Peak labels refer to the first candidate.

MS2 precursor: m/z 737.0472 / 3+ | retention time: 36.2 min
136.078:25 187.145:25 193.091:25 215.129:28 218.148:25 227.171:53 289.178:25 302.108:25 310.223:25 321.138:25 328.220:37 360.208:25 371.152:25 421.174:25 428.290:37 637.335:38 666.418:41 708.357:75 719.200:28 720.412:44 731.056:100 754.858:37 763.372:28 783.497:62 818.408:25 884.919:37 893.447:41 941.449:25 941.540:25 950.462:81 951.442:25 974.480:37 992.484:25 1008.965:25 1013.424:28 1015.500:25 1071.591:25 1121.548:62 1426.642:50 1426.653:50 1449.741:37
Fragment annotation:
imm Y 136.078
y2 218.148
b2 227.171
b3 328.220
y6 637.335
b7-H2O 666.418
y7 708.357
precursor-H2O^3 731.056
y16-NH3^2 754.858
y16^2 763.372
b8 783.497
y19^2 884.919
y9 893.447
y20^2 941.449
y10 950.462
y12 1121.548
y15 1426.642
Candidate: IITIGSVVGTM[+15.9949]GNGGQANYAAAK
Certainty: secure
PTMs: oxidation on M11
Elemental formula: C94H157N27O32S
Measured neutral mass: 2208.120 Da
Residues the ladder does not order: G5-V7, G9-M11, G12-N13, G15-Q16, N18-A21, A22-K23

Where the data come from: Protease used: trypsin. Acquired on TripleTOF 5600.